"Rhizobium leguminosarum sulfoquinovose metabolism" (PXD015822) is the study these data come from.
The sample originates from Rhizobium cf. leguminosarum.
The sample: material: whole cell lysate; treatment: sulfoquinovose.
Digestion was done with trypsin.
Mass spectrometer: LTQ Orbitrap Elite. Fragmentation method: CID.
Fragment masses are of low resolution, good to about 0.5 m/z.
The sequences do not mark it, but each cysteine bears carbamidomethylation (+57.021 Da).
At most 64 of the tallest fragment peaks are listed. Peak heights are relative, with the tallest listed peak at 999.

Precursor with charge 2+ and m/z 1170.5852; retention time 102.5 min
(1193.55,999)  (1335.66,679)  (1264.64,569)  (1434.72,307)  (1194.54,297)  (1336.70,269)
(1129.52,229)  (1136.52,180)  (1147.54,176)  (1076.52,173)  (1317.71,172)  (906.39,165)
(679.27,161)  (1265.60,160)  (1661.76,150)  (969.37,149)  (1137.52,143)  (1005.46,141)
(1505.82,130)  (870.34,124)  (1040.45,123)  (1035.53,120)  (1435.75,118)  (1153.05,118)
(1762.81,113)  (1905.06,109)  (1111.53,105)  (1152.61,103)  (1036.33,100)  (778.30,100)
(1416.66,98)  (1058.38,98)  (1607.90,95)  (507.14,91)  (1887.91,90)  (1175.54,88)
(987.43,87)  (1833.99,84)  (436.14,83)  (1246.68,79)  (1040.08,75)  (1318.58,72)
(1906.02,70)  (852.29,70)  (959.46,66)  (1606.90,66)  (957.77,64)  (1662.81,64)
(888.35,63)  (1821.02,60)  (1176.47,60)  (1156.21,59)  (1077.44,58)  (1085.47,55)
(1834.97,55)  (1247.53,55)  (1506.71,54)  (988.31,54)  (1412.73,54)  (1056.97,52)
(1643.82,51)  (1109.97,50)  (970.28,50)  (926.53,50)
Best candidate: TTTTDLTTAVAAGTEQVTAAFGGR (confidence 0.99)
Molecular formula: C98H162N28O38
Mass error: -2.0 ppm
Intensity explained: 80%
Cleavages seen: 14 of 23
Residues the ladder does not order: T1-D5, L6-T7, E15-Q16, F21-R24
Interpreted peaks: 436.14 is y4, 507.14 is y5 +A, 679.27 is y7 +TA, 778.30 is y8 +V, 1035.53 is y10 +EQ, 1136.52 is y11 +T, 1193.55 is y12 +G, 1264.64 is y13 +A, 1335.66 is y14 +A, 1434.72 is y15 +V, 1505.82 is y16 +A, 1606.90 is y17 +T, 1821.02 is y19 +LT, 1005.46 is b10, 1076.52 is b11 +A, 1147.54 is b12 +A, 1661.76 is b17, 1762.81 is b18 +T, 1833.99 is b19 +A, 1175.54 is y12-H2O, 1246.68 is y13-H2O, 1317.71 is y14-H2O, 959.46 is y20-H2O^2+, 888.35 is b9-H2O, 987.43 is b10-H2O, 1058.38 is b11-H2O, 1129.52 is b12-H2O, 1643.82 is b17-H2O, 1887.91 is b20-NH3, 906.39 is b9 or y9, 1416.66 is b15-H2O or y15-H2O, 988.31 is b10-H2O isotope, 1036.33 is y10 isotope, 1077.44 is b11 isotope, 1137.52 is y11 isotope, 1194.54 is y12 isotope, 1265.60 is y13 isotope, 1336.70 is y14 isotope, 1435.75 is y15 isotope, 1506.71 is y16 isotope, 1662.81 is b17 isotope, 1834.97 is b19 isotope